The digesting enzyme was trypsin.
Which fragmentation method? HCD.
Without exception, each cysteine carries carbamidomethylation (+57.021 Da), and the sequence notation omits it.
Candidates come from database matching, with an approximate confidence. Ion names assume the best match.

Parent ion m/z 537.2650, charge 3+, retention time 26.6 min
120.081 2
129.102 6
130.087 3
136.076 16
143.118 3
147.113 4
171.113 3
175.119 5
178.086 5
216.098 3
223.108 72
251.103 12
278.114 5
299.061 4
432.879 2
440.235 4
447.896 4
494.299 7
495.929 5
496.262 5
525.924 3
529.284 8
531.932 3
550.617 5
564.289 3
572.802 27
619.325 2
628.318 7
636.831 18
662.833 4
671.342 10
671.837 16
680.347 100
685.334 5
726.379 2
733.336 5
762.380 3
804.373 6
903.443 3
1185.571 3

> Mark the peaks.
mz,ion
120.081,imm(F)
136.076,imm(Y)
175.119,y1
216.098,internal SQ
223.108,a2
251.103,b2
440.235,y3
529.284,y8²⁺
564.289,y9-NH3²⁺
572.802,y9²⁺
628.318,y10-NH3²⁺
636.831,y10²⁺
671.342,y11-H2O²⁺
671.837,y11-NH3²⁺
680.347,y11²⁺
726.379,y5-NH3

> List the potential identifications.
1. SYSQSSNLFRHQR: 0.99